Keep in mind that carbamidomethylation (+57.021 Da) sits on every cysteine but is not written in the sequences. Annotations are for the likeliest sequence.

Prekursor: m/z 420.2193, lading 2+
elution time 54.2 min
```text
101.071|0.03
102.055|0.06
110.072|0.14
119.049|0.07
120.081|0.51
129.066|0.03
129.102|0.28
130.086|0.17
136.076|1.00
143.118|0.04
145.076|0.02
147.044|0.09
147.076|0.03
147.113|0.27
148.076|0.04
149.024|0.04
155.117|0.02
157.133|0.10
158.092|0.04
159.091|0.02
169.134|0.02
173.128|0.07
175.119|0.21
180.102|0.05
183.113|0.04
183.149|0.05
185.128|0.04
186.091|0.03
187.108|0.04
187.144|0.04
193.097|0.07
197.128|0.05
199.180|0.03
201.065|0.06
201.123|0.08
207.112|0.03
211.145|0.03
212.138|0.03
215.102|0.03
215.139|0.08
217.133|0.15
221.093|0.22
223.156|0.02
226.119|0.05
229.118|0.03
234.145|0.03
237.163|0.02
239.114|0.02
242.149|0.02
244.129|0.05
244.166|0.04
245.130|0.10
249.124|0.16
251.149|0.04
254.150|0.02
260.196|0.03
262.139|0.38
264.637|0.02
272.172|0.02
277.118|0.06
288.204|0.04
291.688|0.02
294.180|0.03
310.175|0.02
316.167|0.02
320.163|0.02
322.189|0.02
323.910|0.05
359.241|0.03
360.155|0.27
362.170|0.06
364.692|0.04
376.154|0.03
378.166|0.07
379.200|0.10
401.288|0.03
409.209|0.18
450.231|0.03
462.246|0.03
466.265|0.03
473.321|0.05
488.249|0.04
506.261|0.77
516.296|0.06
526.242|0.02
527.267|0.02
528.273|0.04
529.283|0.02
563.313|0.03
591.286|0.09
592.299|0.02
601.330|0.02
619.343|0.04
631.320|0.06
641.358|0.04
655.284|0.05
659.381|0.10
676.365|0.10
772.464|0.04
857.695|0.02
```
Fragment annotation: 147.113 = y1 +K; 262.139 = y2 +D; 409.209 = y3 +F; 506.261 = y4 +P; 619.343 = y5 +I; 310.175 = y5 2+; 676.365 = y6 +G; 221.093 = b2 +YG; 129.102 = y1-H2O; 130.086 = y1-NH3; 244.129 = y2-H2O; 488.249 = y4-H2O; 601.330 = y5-H2O; 316.167 = b3-H2O; 193.097 = a2; 183.149 = IP-CO internal; 211.145 = IP internal; 217.133 = PF-CO internal; 245.130 = PF internal; 360.155 = PFD internal; 120.081 = F immonium; 136.076 = Y immonium
Call: YGIPFDK
Confidence in the match: 0.99
Competing matches: none
PTMs: none | Share of listed intensity explained: 57% | Bond coverage: 6 of 6 | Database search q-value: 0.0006 | Precursor neutral mass: 838.424 Da | Residues whose order the peaks leave open: none

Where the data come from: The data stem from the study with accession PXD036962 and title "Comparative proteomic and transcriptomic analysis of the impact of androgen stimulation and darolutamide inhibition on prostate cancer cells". The biological source of the sample is Homo sapiens. Sample details: strain: VCaP; material: prostate cancer cell line. Digestion: trypsin. Instrument: Q Exactive Plus, HCD.